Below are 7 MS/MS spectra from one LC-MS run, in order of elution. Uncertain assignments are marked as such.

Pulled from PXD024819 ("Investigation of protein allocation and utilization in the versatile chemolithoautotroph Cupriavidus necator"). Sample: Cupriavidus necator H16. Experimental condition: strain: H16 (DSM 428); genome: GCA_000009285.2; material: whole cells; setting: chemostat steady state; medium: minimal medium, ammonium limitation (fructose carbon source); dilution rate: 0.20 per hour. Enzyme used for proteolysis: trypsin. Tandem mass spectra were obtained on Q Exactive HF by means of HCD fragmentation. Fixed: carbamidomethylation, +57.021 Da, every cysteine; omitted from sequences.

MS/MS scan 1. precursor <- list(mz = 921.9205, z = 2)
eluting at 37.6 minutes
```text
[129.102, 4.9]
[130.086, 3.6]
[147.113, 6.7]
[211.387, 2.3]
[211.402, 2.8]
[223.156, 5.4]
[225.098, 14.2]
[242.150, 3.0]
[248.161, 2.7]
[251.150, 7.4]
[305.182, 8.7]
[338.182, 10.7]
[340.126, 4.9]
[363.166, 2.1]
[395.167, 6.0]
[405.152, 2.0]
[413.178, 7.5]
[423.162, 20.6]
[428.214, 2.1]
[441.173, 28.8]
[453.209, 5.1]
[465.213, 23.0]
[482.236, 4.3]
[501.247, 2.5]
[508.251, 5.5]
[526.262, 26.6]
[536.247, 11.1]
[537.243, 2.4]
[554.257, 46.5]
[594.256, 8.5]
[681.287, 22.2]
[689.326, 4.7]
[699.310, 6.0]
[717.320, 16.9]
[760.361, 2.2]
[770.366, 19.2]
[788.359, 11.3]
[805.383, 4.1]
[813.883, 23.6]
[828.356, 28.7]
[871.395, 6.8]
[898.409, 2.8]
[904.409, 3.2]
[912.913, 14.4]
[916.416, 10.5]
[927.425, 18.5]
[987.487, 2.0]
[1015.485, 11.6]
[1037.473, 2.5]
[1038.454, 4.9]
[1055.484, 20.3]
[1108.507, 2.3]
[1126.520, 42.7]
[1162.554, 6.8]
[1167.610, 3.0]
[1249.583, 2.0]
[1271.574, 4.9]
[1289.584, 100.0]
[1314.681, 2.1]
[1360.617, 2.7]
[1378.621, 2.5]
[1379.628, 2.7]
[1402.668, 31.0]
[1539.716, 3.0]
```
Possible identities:
#1 TN[Deamidated]SHIYAQVFSECGTK: secure
Chemical formula: C79H119N21O28S; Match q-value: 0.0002
Fragment annotation:
```text
[129.102, 4.9] y1-H2O
[130.086, 3.6] y1-NH3
[147.113, 6.7] y1
[211.387, 2.3] unknown
[211.402, 2.8] unknown
[223.156, 5.4] HI-CO internal
[225.098, 14.2] SH internal
[242.150, 3.0] unknown
[248.161, 2.7] y2
[251.150, 7.4] HI internal
[305.182, 8.7] y3
[338.182, 10.7] SHI internal
[340.126, 4.9] N[Deamidated]SH internal
[363.166, 2.1] YAQ internal
[395.167, 6.0] unknown
[405.152, 2.0] unknown
[413.178, 7.5] a4
[423.162, 20.6] b4-H2O
[428.214, 2.1] unknown
[441.173, 28.8] b4
[453.209, 5.1] N[Deamidated]SHI internal
[465.213, 23.0] y4
[482.236, 4.3] unknown
[501.247, 2.5] SHIY internal
[508.251, 5.5] b9++
[526.262, 26.6] a5
[536.247, 11.1] b5-H2O
[537.243, 2.4] unknown
[554.257, 46.5] b5
[594.256, 8.5] y5
[681.287, 22.2] y6
[689.326, 4.7] a6
[699.310, 6.0] b6-H2O
[717.320, 16.9] b6
[760.361, 2.2] a7
[770.366, 19.2] y13++
[788.359, 11.3] b7
[805.383, 4.1] unknown
[813.883, 23.6] y14++
[828.356, 28.7] y7
[871.395, 6.8] y15++
[898.409, 2.8] b8-H2O
[904.409, 3.2] unknown
[912.913, 14.4] p-H2O++
[916.416, 10.5] b8
[927.425, 18.5] y8
[987.487, 2.0] a9
[1015.485, 11.6] b9
[1037.473, 2.5] y9-H2O
[1038.454, 4.9] y9-NH3
[1055.484, 20.3] y9
[1108.507, 2.3] y10-H2O
[1126.520, 42.7] y10
[1162.554, 6.8] b10
[1167.610, 3.0] unknown
[1249.583, 2.0] b11
[1271.574, 4.9] y11-H2O
[1289.584, 100.0] y11
[1314.681, 2.1] unknown
[1360.617, 2.7] b12-H2O
[1378.621, 2.5] b12
[1379.628, 2.7] b12 isotope
[1402.668, 31.0] y12
[1539.716, 3.0] y13
```

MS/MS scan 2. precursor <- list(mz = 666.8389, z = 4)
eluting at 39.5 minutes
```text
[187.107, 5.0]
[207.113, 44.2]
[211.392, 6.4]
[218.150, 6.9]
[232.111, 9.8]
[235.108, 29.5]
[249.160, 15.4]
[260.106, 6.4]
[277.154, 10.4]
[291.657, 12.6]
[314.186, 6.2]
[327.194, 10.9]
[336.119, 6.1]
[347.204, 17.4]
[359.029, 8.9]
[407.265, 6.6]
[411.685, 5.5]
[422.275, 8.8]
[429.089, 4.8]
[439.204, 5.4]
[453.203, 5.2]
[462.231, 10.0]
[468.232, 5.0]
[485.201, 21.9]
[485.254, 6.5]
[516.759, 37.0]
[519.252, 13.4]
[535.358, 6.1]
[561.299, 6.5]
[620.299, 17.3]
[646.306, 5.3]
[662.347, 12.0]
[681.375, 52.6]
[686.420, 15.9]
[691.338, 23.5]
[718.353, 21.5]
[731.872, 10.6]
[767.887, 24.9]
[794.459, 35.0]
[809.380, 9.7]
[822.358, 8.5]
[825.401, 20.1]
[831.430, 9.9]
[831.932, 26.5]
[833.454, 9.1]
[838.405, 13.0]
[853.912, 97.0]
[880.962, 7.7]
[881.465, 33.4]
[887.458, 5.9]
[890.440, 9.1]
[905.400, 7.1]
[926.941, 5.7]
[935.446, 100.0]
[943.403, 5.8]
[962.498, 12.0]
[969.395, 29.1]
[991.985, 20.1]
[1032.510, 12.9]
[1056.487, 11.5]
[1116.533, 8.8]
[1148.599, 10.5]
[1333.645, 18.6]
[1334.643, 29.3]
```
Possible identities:
#1 CVKPPVIYGDVYRPEPMTVDTAR via the M+1 peak: secure
Chemical formula: C118H187N31O35S2; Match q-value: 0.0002
Fragment annotation:
```text
[187.107, 5.0] unknown
[207.113, 44.2] unknown
[211.392, 6.4] unknown
[218.150, 6.9] unknown
[232.111, 9.8] a2
[235.108, 29.5] unknown
[249.160, 15.4] IY-CO internal
[260.106, 6.4] b2
[277.154, 10.4] IY internal
[291.657, 12.6] b5++
[314.186, 6.2] unknown
[327.194, 10.9] unknown
[336.119, 6.1] YGD internal
[347.204, 17.4] y3
[359.029, 8.9] unknown
[407.265, 6.6] PPVI internal
[411.685, 5.5] unknown
[422.275, 8.8] VKPP internal
[429.089, 4.8] unknown
[439.204, 5.4] unknown
[453.203, 5.2] unknown
[462.231, 10.0] y4
[468.232, 5.0] b4-NH3
[485.201, 21.9] unknown
[485.254, 6.5] b4
[516.759, 37.0] unknown
[519.252, 13.4] unknown
[535.358, 6.1] unknown
[561.299, 6.5] y5
[620.299, 17.3] unknown
[646.306, 5.3] unknown
[662.347, 12.0] y6
[681.375, 52.6] b6
[686.420, 15.9] unknown
[691.338, 23.5] unknown
[718.353, 21.5] y12++
[731.872, 10.6] unknown
[767.887, 24.9] y13++
[794.459, 35.0] b7
[809.380, 9.7] unknown
[822.358, 8.5] unknown
[825.401, 20.1] y14++
[831.430, 9.9] unknown
[831.932, 26.5] unknown
[833.454, 9.1] unknown
[838.405, 13.0] unknown
[853.912, 97.0] y15++
[880.962, 7.7] unknown
[881.465, 33.4] unknown
[887.458, 5.9] b15++
[890.440, 9.1] y8
[905.400, 7.1] unknown
[926.941, 5.7] unknown
[935.446, 100.0] y16++
[943.403, 5.8] unknown
[962.498, 12.0] unknown
[969.395, 29.1] unknown
[991.985, 20.1] y17++
[1032.510, 12.9] y18-H2O++
[1056.487, 11.5] unknown
[1116.533, 8.8] y10
[1148.599, 10.5] unknown
[1333.645, 18.6] unknown
[1334.643, 29.3] unknown
```

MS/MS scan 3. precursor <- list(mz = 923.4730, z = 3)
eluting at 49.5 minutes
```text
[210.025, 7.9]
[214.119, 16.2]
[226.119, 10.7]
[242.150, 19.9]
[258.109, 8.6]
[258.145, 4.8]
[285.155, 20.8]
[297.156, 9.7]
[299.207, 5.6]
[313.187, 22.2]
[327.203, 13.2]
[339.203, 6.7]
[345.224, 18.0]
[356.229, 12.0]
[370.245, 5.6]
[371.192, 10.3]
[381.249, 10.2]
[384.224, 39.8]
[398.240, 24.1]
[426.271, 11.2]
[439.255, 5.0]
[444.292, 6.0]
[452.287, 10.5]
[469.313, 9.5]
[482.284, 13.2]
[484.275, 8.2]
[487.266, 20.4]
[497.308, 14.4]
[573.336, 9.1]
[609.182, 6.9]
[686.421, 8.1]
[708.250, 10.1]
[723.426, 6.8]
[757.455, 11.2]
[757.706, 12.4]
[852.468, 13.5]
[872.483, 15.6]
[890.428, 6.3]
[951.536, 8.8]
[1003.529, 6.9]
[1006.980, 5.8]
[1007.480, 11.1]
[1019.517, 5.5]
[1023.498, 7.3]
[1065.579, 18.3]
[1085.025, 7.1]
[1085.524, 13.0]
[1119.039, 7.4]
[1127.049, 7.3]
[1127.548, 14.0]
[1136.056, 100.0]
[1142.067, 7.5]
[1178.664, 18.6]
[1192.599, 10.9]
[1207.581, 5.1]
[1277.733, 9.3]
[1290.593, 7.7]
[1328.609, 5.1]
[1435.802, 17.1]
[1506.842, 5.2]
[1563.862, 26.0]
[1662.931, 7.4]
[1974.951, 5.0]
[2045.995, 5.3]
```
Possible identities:
#1 AGELLLGVGIPTSQHQGTM[Oxidation]SDVAPGWK via the M+3 peak: uncertain
Fragment annotation:
```text
[210.025, 7.9] unknown
[214.119, 16.2] unknown
[226.119, 10.7] unknown
[242.150, 19.9] unknown
[258.109, 8.6] b3
[258.145, 4.8] unknown
[285.155, 20.8] unknown
[297.156, 9.7] unknown
[299.207, 5.6] unknown
[313.187, 22.2] unknown
[327.203, 13.2] unknown
[339.203, 6.7] unknown
[345.224, 18.0] unknown
[356.229, 12.0] unknown
[370.245, 5.6] unknown
[371.192, 10.3] b4
[381.249, 10.2] unknown
[384.224, 39.8] unknown
[398.240, 24.1] unknown
[426.271, 11.2] unknown
[439.255, 5.0] unknown
[444.292, 6.0] unknown
[452.287, 10.5] unknown
[469.313, 9.5] unknown
[482.284, 13.2] unknown
[484.275, 8.2] b5
[487.266, 20.4] y4
[497.308, 14.4] unknown
[573.336, 9.1] unknown
[609.182, 6.9] unknown
[686.421, 8.1] unknown
[708.250, 10.1] unknown
[723.426, 6.8] unknown
[757.455, 11.2] unknown
[757.706, 12.4] unknown
[852.468, 13.5] unknown
[872.483, 15.6] unknown
[890.428, 6.3] unknown
[951.536, 8.8] unknown
[1003.529, 6.9] unknown
[1006.980, 5.8] y19++
[1007.480, 11.1] y19++ isotope
[1019.517, 5.5] unknown
[1023.498, 7.3] unknown
[1065.579, 18.3] unknown
[1085.025, 7.1] y21++
[1085.524, 13.0] y21++ isotope
[1119.039, 7.4] unknown
[1127.049, 7.3] unknown
[1127.548, 14.0] unknown
[1136.056, 100.0] unknown
[1142.067, 7.5] unknown
[1178.664, 18.6] unknown
[1192.599, 10.9] unknown
[1207.581, 5.1] unknown
[1277.733, 9.3] unknown
[1290.593, 7.7] unknown
[1328.609, 5.1] unknown
[1435.802, 17.1] unknown
[1506.842, 5.2] unknown
[1563.862, 26.0] unknown
[1662.931, 7.4] unknown
[1974.951, 5.0] unknown
[2045.995, 5.3] unknown
```

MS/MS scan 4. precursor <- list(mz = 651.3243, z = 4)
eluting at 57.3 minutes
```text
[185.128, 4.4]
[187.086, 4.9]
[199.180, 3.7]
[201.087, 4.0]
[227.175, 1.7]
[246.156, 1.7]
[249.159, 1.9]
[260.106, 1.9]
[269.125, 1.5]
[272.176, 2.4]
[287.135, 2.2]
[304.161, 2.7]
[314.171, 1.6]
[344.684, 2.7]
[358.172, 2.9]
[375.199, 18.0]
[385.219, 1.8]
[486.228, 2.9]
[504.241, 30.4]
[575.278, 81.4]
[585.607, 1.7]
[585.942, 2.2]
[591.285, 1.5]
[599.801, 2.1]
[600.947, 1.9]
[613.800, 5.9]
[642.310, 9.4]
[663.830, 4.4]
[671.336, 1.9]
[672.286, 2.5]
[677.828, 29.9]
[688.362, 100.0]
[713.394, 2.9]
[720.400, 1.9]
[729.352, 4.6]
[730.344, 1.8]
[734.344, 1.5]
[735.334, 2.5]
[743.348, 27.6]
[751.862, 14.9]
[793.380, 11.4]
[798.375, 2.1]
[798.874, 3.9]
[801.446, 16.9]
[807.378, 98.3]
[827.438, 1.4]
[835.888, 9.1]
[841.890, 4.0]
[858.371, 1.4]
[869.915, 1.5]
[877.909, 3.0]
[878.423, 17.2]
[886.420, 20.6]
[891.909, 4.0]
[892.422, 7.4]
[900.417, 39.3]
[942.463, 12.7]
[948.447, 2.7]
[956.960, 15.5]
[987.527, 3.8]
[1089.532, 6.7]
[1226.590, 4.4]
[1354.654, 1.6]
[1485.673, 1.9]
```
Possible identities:
#1 LRDQTVNDFHGAMQWLLAEAER via the M+2 peak: secure
Chemical formula: C113H174N34O35S; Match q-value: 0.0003
Fragment annotation:
```text
[185.128, 4.4] LA internal
[187.086, 4.9] unknown
[199.180, 3.7] LL-CO internal
[201.087, 4.0] AE internal
[227.175, 1.7] LL internal
[246.156, 1.7] unknown
[249.159, 1.9] unknown
[260.106, 1.9] MQ internal
[269.125, 1.5] unknown
[272.176, 2.4] unknown
[287.135, 2.2] y2-NH3
[304.161, 2.7] y2
[314.171, 1.6] LAE internal
[344.684, 2.7] y6++
[358.172, 2.9] y3-NH3
[375.199, 18.0] y3
[385.219, 1.8] b3
[486.228, 2.9] y4-H2O
[504.241, 30.4] y4
[575.278, 81.4] y5
[585.607, 1.7] unknown
[585.942, 2.2] unknown
[591.285, 1.5] unknown
[599.801, 2.1] unknown
[600.947, 1.9] unknown
[613.800, 5.9] b10++
[642.310, 9.4] b11++
[663.830, 4.4] unknown
[671.336, 1.9] y6-NH3
[672.286, 2.5] unknown
[677.828, 29.9] b12++
[688.362, 100.0] y6
[713.394, 2.9] b6
[720.400, 1.9] unknown
[729.352, 4.6] unknown
[730.344, 1.8] unknown
[734.344, 1.5] b13-H2O++
[735.334, 2.5] unknown
[743.348, 27.6] b13++
[751.862, 14.9] unknown
[793.380, 11.4] unknown
[798.375, 2.1] b14-H2O++
[798.874, 3.9] b14-H2O++ isotope
[801.446, 16.9] y7
[807.378, 98.3] b14++
[827.438, 1.4] b7
[835.888, 9.1] unknown
[841.890, 4.0] unknown
[858.371, 1.4] unknown
[869.915, 1.5] unknown
[877.909, 3.0] unknown
[878.423, 17.2] y15-H2O++
[886.420, 20.6] unknown
[891.909, 4.0] b15-NH3++
[892.422, 7.4] unknown
[900.417, 39.3] b15++
[942.463, 12.7] b8
[948.447, 2.7] b16-NH3++
[956.960, 15.5] b16++
[987.527, 3.8] y8
[1089.532, 6.7] b9
[1226.590, 4.4] b10
[1354.654, 1.6] b12
[1485.673, 1.9] unknown
```

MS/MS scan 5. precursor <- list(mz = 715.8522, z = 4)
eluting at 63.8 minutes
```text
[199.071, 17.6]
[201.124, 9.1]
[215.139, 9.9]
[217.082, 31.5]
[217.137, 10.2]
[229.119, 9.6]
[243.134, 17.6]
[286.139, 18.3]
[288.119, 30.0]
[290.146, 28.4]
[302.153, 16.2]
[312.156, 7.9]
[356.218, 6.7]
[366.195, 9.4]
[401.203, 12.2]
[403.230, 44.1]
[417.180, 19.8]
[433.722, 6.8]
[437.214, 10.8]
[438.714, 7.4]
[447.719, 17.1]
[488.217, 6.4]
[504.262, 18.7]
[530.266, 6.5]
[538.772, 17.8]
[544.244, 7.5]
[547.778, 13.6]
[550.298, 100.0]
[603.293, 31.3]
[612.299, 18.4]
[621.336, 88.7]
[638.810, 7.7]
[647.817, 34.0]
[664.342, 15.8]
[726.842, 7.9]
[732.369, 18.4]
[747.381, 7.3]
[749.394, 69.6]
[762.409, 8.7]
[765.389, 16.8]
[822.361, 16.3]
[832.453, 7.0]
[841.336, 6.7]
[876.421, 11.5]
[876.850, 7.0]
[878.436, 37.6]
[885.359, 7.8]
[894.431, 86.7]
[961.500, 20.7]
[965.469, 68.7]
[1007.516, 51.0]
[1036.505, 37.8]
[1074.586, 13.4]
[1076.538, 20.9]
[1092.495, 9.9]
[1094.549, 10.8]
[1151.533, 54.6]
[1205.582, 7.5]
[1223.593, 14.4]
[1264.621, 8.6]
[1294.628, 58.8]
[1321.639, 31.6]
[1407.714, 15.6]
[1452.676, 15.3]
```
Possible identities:
#1 AVEHINTEISEAIMGLDASEQAFLDR via the M+1 peak: secure
Chemical formula: C122H195N33O44S; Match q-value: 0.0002
Fragment annotation:
```text
[199.071, 17.6] SE-H2O internal
[201.124, 9.1] IS internal
[215.139, 9.9] EI-CO internal
[217.082, 31.5] SE internal
[217.137, 10.2] unknown
[229.119, 9.6] VE internal
[243.134, 17.6] EI internal
[286.139, 18.3] GLD internal
[288.119, 30.0] SEA internal
[290.146, 28.4] y2
[302.153, 16.2] IMG internal
[312.156, 7.9] unknown
[356.218, 6.7] unknown
[366.195, 9.4] y6-H2O++
[401.203, 12.2] ISEA internal
[403.230, 44.1] y3
[417.180, 19.8] MGLD internal
[433.722, 6.8] unknown
[437.214, 10.8] b4
[438.714, 7.4] b8-H2O++
[447.719, 17.1] b8++
[488.217, 6.4] unknown
[504.262, 18.7] b9++
[530.266, 6.5] unknown
[538.772, 17.8] b10-H2O++
[544.244, 7.5] unknown
[547.778, 13.6] b10++
[550.298, 100.0] b5
[603.293, 31.3] b11-H2O++
[612.299, 18.4] b11++
[621.336, 88.7] y5
[638.810, 7.7] b12-H2O++
[647.817, 34.0] b12++
[664.342, 15.8] b6
[726.842, 7.9] y13++
[732.369, 18.4] y6-NH3
[747.381, 7.3] b7-H2O
[749.394, 69.6] y6
[762.409, 8.7] unknown
[765.389, 16.8] b7
[822.361, 16.3] unknown
[832.453, 7.0] unknown
[841.336, 6.7] unknown
[876.421, 11.5] b8-H2O
[876.850, 7.0] unknown
[878.436, 37.6] y7
[885.359, 7.8] unknown
[894.431, 86.7] b8
[961.500, 20.7] unknown
[965.469, 68.7] y8
[1007.516, 51.0] b9
[1036.505, 37.8] y9
[1074.586, 13.4] unknown
[1076.538, 20.9] b10-H2O
[1092.495, 9.9] unknown
[1094.549, 10.8] b10
[1151.533, 54.6] y10
[1205.582, 7.5] b11-H2O
[1223.593, 14.4] b11
[1264.621, 8.6] y11
[1294.628, 58.8] b12
[1321.639, 31.6] y12
[1407.714, 15.6] b13
[1452.676, 15.3] y13
```

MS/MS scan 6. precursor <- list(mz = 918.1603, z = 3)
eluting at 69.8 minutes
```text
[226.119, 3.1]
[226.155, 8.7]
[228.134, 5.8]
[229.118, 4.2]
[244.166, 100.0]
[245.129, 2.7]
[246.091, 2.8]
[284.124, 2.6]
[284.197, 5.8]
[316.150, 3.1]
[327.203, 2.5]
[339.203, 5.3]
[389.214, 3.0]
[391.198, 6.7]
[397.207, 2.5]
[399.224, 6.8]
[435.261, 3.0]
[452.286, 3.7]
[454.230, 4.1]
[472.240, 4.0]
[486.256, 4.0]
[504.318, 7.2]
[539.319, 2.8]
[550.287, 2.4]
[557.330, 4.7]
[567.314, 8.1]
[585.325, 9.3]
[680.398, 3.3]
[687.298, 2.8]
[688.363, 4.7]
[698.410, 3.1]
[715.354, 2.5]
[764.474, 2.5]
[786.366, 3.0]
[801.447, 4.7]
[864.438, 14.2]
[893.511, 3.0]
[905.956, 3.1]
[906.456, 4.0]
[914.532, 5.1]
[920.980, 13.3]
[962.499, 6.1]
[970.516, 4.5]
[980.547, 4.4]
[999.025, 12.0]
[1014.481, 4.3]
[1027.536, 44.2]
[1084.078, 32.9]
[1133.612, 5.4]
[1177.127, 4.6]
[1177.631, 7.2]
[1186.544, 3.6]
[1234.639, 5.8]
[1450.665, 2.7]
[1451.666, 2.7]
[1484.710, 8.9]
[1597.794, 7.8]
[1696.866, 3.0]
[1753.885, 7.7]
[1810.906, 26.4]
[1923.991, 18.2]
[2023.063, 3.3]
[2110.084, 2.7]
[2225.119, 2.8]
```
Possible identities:
#1 GLLDSVLGGVLGQLGGARGEAGSTGGLDPK via the M+1 peak: probable
Chemical formula: C117H199N35O41; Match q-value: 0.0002
Fragment annotation:
```text
[226.119, 3.1] unknown
[226.155, 8.7] y2-H2O
[228.134, 5.8] LGG internal
[229.118, 4.2] LD internal
[244.166, 100.0] y2
[245.129, 2.7] unknown
[246.091, 2.8] unknown
[284.124, 2.6] unknown
[284.197, 5.8] b3
[316.150, 3.1] LDS internal
[327.203, 2.5] VLGG internal
[339.203, 5.3] unknown
[389.214, 3.0] unknown
[391.198, 6.7] unknown
[397.207, 2.5] unknown
[399.224, 6.8] b4
[435.261, 3.0] unknown
[452.286, 3.7] unknown
[454.230, 4.1] unknown
[472.240, 4.0] unknown
[486.256, 4.0] b5
[504.318, 7.2] unknown
[539.319, 2.8] unknown
[550.287, 2.4] unknown
[557.330, 4.7] a6
[567.314, 8.1] b6-H2O
[585.325, 9.3] b6
[680.398, 3.3] b7-H2O
[687.298, 2.8] unknown
[688.363, 4.7] unknown
[698.410, 3.1] b7
[715.354, 2.5] y16++
[764.474, 2.5] unknown
[786.366, 3.0] unknown
[801.447, 4.7] unknown
[864.438, 14.2] y19++
[893.511, 3.0] b10-H2O
[905.956, 3.1] unknown
[906.456, 4.0] unknown
[914.532, 5.1] unknown
[920.980, 13.3] y20++
[962.499, 6.1] unknown
[970.516, 4.5] y21++
[980.547, 4.4] unknown
[999.025, 12.0] y22++
[1014.481, 4.3] y11-NH3
[1027.536, 44.2] y23++
[1084.078, 32.9] y24++
[1133.612, 5.4] y25++
[1177.127, 4.6] y26++
[1177.631, 7.2] y26++ isotope
[1186.544, 3.6] unknown
[1234.639, 5.8] y27++
[1450.665, 2.7] unknown
[1451.666, 2.7] unknown
[1484.710, 8.9] unknown
[1597.794, 7.8] unknown
[1696.866, 3.0] unknown
[1753.885, 7.7] unknown
[1810.906, 26.4] unknown
[1923.991, 18.2] unknown
[2023.063, 3.3] unknown
[2110.084, 2.7] unknown
[2225.119, 2.8] unknown
```

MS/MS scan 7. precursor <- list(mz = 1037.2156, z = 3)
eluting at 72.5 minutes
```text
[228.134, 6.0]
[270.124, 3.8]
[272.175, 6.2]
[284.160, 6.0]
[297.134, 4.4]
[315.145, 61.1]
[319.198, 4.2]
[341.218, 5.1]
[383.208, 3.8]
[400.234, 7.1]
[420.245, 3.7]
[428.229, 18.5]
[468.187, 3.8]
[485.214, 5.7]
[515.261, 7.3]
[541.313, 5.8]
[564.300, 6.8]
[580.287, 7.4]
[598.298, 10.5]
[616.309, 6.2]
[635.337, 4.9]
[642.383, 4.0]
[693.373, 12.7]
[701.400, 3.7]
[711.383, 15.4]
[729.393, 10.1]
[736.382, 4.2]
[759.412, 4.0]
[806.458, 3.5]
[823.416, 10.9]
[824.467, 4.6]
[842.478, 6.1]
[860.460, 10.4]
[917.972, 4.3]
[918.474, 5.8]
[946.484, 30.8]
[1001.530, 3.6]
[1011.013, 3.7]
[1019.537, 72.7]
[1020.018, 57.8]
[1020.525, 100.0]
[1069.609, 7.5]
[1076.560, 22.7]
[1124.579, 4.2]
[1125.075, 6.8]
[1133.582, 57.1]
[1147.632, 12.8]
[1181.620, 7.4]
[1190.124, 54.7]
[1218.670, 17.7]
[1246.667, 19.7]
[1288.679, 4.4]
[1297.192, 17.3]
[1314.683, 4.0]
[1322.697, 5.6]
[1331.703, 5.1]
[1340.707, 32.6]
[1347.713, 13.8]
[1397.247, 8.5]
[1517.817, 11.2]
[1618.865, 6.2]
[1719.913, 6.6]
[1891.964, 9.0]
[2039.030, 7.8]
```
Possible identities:
#1 GAWLSTLLNIFGDTTGLEAKPVSTAGSTTAK via the M+2 peak: secure
Chemical formula: C138H223N35O46; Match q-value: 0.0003
Fragment annotation:
```text
[228.134, 6.0] LN internal
[270.124, 3.8] unknown
[272.175, 6.2] unknown
[284.160, 6.0] PVS internal
[297.134, 4.4] b3-H2O
[315.145, 61.1] b3
[319.198, 4.2] y3
[341.218, 5.1] LLN internal
[383.208, 3.8] unknown
[400.234, 7.1] a4
[420.245, 3.7] y4
[428.229, 18.5] b4
[468.187, 3.8] unknown
[485.214, 5.7] unknown
[515.261, 7.3] b5
[541.313, 5.8] unknown
[564.300, 6.8] y6
[580.287, 7.4] unknown
[598.298, 10.5] b6-H2O
[616.309, 6.2] b6
[635.337, 4.9] y7
[642.383, 4.0] unknown
[693.373, 12.7] unknown
[701.400, 3.7] a7
[711.383, 15.4] b7-H2O
[729.393, 10.1] b7
[736.382, 4.2] y8
[759.412, 4.0] y16++
[806.458, 3.5] unknown
[823.416, 10.9] y9
[824.467, 4.6] b8-H2O
[842.478, 6.1] b8
[860.460, 10.4] y18++
[917.972, 4.3] y19++
[918.474, 5.8] y19++ isotope
[946.484, 30.8] y20++
[1001.530, 3.6] y11-H2O
[1011.013, 3.7] y21-H2O++
[1019.537, 72.7] y11
[1020.018, 57.8] y21++
[1020.525, 100.0] y21++ isotope
[1069.609, 7.5] b10
[1076.560, 22.7] y22++
[1124.579, 4.2] y23-H2O++
[1125.075, 6.8] y23-NH3++
[1133.582, 57.1] y23++
[1147.632, 12.8] y12
[1181.620, 7.4] y24-NH3++
[1190.124, 54.7] y24++
[1218.670, 17.7] y13
[1246.667, 19.7] y25++
[1288.679, 4.4] y26-NH3++
[1297.192, 17.3] y26++
[1314.683, 4.0] unknown
[1322.697, 5.6] unknown
[1331.703, 5.1] y27-H2O++
[1340.707, 32.6] y27++
[1347.713, 13.8] y14
[1397.247, 8.5] y28++
[1517.817, 11.2] y16
[1618.865, 6.2] y17
[1719.913, 6.6] y18
[1891.964, 9.0] y20
[2039.030, 7.8] y21
```